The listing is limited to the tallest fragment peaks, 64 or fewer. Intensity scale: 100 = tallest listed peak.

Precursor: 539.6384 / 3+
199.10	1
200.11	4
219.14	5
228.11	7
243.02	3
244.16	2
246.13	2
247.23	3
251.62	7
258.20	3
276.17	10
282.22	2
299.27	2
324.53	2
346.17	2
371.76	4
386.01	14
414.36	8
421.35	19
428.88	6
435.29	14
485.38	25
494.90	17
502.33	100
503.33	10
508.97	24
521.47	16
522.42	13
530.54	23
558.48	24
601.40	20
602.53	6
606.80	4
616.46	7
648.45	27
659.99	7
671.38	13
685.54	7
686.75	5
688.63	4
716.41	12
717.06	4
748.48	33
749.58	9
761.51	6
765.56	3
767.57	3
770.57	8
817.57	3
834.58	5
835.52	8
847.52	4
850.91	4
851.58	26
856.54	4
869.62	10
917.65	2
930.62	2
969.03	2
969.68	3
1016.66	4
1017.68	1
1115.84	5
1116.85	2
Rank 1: [+57.0215]-KLDKEVVFVPETR
Confidence: leaning
Alternative assignments: K[+57.0215]LDKEVVFVPETR (doubtful)
Protein: Phosphoglycerate kinase (pgk, A6QF82); Position in protein: 84-96; Measured neutral mass: 1615.893 Da
Peak identities for the first candidate: y2+ +TR 276.17, y4+ +PE 502.33, y5+ +V 601.40, y6+ +F 748.48, y7+ +V 847.52, y11++ 659.99, y12++ +L 716.41, b2+ +[+57.0215]-KL 299.27, b3+ +D 414.36, b6+ +KEV 770.57, b6++ 386.01, b7+ +V 869.62, b7++ 435.29, b8+ +F 1016.66, b8++ 508.97, b9+ +V 1115.84, b9++ 558.48, y2-H2O+ 258.20, y4-NH3+ 485.38, b2-NH3+ 282.22, b7-H2O+ 851.58, b5+ or b11++ 671.38, y4+ isotope 503.33, y6+ isotope 749.58, b8+ isotope 1017.68, b9+ isotope 1116.85

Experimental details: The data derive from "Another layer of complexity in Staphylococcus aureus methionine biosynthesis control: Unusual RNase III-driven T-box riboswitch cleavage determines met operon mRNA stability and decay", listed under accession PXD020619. Organism: Staphylococcus aureus subsp. aureus str. Newman. Conditions of this sample: strain: Newman; material: cells; medium: chemically defined medium without methionine; treatment: methionine addition after methionine deprivation; dose: 10 mM methionine. Proteins were cut into peptides with trypsin. Fragments were measured at unit resolution, so match them within 0.5 m/z.